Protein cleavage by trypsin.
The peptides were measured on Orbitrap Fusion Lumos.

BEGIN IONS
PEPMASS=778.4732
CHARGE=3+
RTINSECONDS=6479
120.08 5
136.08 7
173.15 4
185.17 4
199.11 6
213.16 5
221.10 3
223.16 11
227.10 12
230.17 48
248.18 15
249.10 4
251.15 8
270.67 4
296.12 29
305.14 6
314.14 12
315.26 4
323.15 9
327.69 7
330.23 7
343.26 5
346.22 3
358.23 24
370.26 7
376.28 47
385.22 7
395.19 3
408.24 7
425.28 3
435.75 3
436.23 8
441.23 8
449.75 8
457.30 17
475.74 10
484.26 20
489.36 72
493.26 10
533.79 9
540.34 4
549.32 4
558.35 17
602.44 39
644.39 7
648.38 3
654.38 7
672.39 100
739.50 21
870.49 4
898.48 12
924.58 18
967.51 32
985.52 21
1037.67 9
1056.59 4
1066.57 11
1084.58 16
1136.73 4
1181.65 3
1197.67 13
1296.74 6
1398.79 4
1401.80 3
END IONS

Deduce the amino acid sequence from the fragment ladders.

The 3+ precursor at m/z 778.4732 corresponds to a neutral mass of 2332.398 Da.

We read the y series from the C-terminus, starting from water plus a proton (19.018):
y1 376.28: +357.26 = K(+229.16)
y2 489.36: +113.08 = L/I
y3 602.44: +113.08 = L/I
y4 739.50: +137.06 = H
y6 924.58: +185.08 = perhaps A + N, or G + Q (order unknown)
y7 1037.67: +113.09 = L/I
y8 1136.73: +99.06 = V
Difference between MH+ and the last y ion: 1196.68 = a gap of unknown composition

Reading from the N-terminal end, the b series starts at a proton (1.007):
b1 358.23: +357.22 = Q with the terminal +229.16
b2 457.30: +99.07 = V
b3 558.35: +101.05 = T
b4 672.39: +114.04 = N
b6 898.48: +226.09 = perhaps E + P (order unknown)
b7 985.52: +87.04 = S
b8 1084.58: +99.06 = V
b9 1197.67: +113.09 = L/I
b10 1296.74: +99.07 = V

That gives [TMT6plex]-QVTN[gap 226.09]SVLVL[gap 185.08]HLLK[TMT6plex]; these steps do not settle the rest. L is written for L/I.

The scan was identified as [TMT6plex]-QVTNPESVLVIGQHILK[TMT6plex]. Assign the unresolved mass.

PE weighs 226.095, for the gap of 226.09.
GQ weighs 185.080, for the gap of 185.08.
Calculated mass 2332.388 Da; observed 2332.398 Da.

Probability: 99%
Marked peaks: 376.28 = y1; 489.36 = y2; 602.44 = y3; 739.50 = y4; 370.26 = y4²⁺; 924.58 = y6; 1037.67 = y7; 1136.73 = y8; 358.23 = b1; 457.30 = b2; 558.35 = b3; 672.39 = b4; 898.48 = b6; 985.52 = b7; 1084.58 = b8; 1197.67 = b9; 1296.74 = b10; 540.34 = b3-H2O; 654.38 = b4-H2O; 967.51 = b7-H2O; 1066.57 = b8-H2O; 330.23 = a1; 644.39 = a4; 870.49 = a6; 1056.59 = a8; 185.17 = int VL-CO; 199.11 = int PE-CO; 213.16 = int VL; 223.16 = int HI-CO; 227.10 = int PE; 251.15 = int HI; 296.12 = int PES-H2O; 314.14 = int PES; 323.15 = int GQH; 436.23 = int IGQH; 230.17 = whole tag